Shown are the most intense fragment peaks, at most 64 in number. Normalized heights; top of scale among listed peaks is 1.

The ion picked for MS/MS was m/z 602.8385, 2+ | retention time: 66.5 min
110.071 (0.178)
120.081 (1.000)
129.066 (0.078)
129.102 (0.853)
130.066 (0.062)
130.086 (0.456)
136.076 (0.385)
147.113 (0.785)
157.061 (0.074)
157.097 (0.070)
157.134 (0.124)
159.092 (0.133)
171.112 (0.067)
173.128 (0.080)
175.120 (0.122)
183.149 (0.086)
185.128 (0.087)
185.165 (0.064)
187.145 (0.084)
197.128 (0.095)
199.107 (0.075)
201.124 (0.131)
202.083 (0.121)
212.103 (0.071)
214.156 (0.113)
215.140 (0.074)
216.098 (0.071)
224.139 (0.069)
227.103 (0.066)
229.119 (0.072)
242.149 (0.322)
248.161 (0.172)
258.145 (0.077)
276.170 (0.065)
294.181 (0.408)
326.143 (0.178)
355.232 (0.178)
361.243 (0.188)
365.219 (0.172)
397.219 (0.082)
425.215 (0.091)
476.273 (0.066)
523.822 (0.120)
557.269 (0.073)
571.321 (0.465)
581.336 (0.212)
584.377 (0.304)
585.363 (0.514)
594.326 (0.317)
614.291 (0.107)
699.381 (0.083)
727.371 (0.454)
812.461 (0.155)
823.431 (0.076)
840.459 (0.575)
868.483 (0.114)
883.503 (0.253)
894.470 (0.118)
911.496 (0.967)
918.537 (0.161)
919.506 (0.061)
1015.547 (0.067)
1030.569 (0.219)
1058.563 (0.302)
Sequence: (+43.01)-DRLEGLLAFK (65%) or something else (35%)
Peak identities: y1 at 147.113 | y2 at 294.181 | y3 at 365.219 | y9^2 at 523.822 | b4 at 557.269 | b5 at 614.291 | b6 at 727.371 | b7 at 840.459 | b8 at 911.496 | b9 at 1058.563 | y1-H2O at 129.102 | y1-NH3 at 130.086 | y2-H2O at 276.170 | b7-NH3 at 823.431 | b8-NH3 at 894.470 | a6 at 699.381 | a7 at 812.461 | a8 at 883.503 | a9 at 1030.569 | p-NH3^2 at 594.326 | internal LA-CO at 157.134 | internal GL at 171.112 | internal LA at 185.128 | internal GLLA at 355.232 | imm(F) at 120.081

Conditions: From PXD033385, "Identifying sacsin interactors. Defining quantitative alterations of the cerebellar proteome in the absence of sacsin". Species listed for the study: Homo sapiens and Mus musculus. Experimental condition: strain: C57BL/6; material: cerebellum; genotype: wild type; extract: whole tissue lysate (8 M urea); method: Orbitrap Exploris 480. Proteolytic enzyme: trypsin. Precursors were fragmented using HCD.